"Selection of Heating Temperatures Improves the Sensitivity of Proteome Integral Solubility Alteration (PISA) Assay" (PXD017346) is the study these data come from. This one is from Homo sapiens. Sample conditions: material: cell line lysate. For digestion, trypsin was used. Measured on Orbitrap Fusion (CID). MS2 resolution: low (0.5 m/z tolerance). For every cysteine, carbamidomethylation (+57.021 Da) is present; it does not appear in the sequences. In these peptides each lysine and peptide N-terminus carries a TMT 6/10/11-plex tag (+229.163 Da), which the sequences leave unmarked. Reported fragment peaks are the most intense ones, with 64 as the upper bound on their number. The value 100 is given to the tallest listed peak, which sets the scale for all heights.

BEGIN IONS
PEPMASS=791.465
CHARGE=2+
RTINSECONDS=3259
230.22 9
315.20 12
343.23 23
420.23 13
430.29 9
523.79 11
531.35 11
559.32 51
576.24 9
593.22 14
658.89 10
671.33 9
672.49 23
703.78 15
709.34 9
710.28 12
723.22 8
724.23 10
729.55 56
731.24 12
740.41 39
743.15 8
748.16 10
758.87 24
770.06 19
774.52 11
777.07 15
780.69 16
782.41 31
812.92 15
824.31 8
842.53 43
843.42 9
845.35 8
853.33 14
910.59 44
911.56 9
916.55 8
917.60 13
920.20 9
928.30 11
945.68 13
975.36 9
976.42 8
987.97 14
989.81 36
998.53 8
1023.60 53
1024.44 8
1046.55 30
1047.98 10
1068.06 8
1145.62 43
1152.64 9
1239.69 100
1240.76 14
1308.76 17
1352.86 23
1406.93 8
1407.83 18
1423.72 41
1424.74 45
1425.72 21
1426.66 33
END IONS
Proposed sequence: ISELGIFGVYVR, 0.99
Modified residues: only the fixed ones; Elemental formula: C72[13C]4H121N16[15N]O19; Monoisotopic mass: 1580.9129 Da; Share of listed intensity explained: 54%; Bonds covered: 11 of 11; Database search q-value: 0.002; Protein: Glutathione synthetase (GSS, P48637); Protein positions: 423-434; Neutral mass: 1580.915 Da; Cleavage: one end was not made by the enzyme; Order taken from the database: none
Explained peaks:
  315.20 a(1)
  343.23 b(1)
  420.23 y(3)-17
  430.29 b(2)
  531.35 a(3)
  559.32 b(3)
  593.22 y(5)
  672.49 b(4)
  729.55 b(5)
  740.41 y(6)
  782.41 precursor-18(2+)
  842.53 b(6)
  843.42 b(6) M+1
  910.59 y(8)
  911.56 y(8) M+1
  1023.60 y(9)
  1024.44 y(9) M+1
  1046.55 b(8)
  1145.62 b(9)
  1152.64 y(10)
  1239.69 y(11)
  1240.76 y(11) M+1
  1308.76 b(10)
  1407.83 b(11)